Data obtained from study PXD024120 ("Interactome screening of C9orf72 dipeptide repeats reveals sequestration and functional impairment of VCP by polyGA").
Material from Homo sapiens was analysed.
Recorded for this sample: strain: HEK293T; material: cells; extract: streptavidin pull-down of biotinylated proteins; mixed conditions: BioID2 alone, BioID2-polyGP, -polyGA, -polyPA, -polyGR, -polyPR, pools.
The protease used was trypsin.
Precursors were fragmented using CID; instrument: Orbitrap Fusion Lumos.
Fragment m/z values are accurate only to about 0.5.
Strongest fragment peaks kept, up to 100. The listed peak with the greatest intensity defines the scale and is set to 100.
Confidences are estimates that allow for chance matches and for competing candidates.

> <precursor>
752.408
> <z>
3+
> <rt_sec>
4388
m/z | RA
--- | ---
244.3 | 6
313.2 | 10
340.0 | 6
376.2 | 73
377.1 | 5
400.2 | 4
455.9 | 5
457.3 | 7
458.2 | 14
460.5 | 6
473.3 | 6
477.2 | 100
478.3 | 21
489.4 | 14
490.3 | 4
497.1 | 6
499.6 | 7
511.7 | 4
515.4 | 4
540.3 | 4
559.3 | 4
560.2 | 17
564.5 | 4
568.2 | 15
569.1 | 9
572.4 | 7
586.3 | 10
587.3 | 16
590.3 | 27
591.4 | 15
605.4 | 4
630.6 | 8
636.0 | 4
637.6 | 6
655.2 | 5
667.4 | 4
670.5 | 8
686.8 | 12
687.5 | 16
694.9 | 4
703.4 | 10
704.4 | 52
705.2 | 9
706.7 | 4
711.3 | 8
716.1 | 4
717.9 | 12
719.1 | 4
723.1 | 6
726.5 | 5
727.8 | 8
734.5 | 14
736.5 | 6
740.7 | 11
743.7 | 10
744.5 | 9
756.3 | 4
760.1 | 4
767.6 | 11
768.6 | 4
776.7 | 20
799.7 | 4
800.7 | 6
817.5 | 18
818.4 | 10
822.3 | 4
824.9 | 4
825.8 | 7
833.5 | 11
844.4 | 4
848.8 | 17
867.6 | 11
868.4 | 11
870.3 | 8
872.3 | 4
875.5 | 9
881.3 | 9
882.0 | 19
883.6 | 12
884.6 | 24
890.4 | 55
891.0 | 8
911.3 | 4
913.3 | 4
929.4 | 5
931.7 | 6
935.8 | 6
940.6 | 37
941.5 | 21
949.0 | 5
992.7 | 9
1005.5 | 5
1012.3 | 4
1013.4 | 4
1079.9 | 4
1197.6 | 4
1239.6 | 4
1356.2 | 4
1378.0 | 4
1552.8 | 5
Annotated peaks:
- y1 +K[+229.1629], 376.2
- y2 +T, 477.2
- y3 +L, 590.3
- y4 +N, 704.4
- y5 +L, 817.5
- y6^2 +Q, 473.3
- y10^2, 694.9
- y12^2 +WI, 844.4
- b4, 497.1
- b5 +A, 568.2
- b10, 1197.6
- b13^2 +LQL, 776.7
- b14^2 +N, 833.5
- b15^2 +L, 890.4
- b16^2 +T, 940.6
- y3-H2O, 572.4
- y1 isotope, 377.1
- y2 isotope, 478.3
- y4 isotope, 705.2
- y5 isotope, 818.4
Putative IDs:
* HDMLAWINESLQLNLTK[+229.1629] 99%
Modifications: a TMT 6/10/11-plex tag on K17 | Formula: C98[13C]4H164N25[15N]O29S | Calculated monoisotopic mass: 2254.1983 Da | Bonds covered: 10 of 16 | Protein match: Microtubule-associated protein RP/EB family member 1 (MAPRE1, Q15691) | Protein positions: 18-34 | Organism: Homo sapiens